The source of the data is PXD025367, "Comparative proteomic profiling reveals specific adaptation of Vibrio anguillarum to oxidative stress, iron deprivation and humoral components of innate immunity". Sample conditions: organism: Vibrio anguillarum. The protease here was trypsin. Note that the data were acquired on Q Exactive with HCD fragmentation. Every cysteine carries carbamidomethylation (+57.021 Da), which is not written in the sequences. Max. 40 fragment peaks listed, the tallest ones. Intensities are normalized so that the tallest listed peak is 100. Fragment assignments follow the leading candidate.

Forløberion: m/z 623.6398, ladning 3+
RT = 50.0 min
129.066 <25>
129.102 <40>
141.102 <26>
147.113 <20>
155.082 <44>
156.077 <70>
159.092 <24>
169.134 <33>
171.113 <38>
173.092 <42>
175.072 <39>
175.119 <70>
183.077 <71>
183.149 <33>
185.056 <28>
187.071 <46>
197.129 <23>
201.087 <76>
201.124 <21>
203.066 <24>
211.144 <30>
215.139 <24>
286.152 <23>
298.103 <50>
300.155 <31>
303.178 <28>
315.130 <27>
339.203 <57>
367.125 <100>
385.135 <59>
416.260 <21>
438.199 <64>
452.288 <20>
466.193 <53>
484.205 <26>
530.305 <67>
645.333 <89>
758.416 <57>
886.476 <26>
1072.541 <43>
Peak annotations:
m/z 175.119: y1
m/z 303.178: y2
m/z 416.260: y3
m/z 530.305: y4
m/z 645.333: y5
m/z 758.416: y6
m/z 886.476: y7
m/z 1072.541: y9
m/z 183.077: b2
m/z 298.103: b3
m/z 385.135: b4
m/z 484.205: b5
m/z 286.152: y2-NH3
m/z 367.125: b4-H2O
m/z 466.193: b5-H2O
m/z 155.082: a2
m/z 171.113: VA internal
m/z 173.092: AE-CO internal
m/z 175.072: DS-CO internal
m/z 185.056: DS-H2O internal
m/z 187.071: AD internal
m/z 201.087: AE internal
m/z 203.066: DS internal
m/z 300.155: VAE internal
m/z 315.130: GEQ internal
Match: (-17.03)-QADSVAELGEQIDNLQR
Confidence: 99%
Alternatives: none found
Molecular formula: C77H125N23O31 | Calculated mass: 1867.8912 Da | Error: +3.4 ppm | Matched intensity: 70% | Backbone bonds with an ion: 12 of 16 | Precursor neutral mass: 1867.898 Da | Residues whose order the peaks leave open: Q1-A2, A6-L8, G9-E10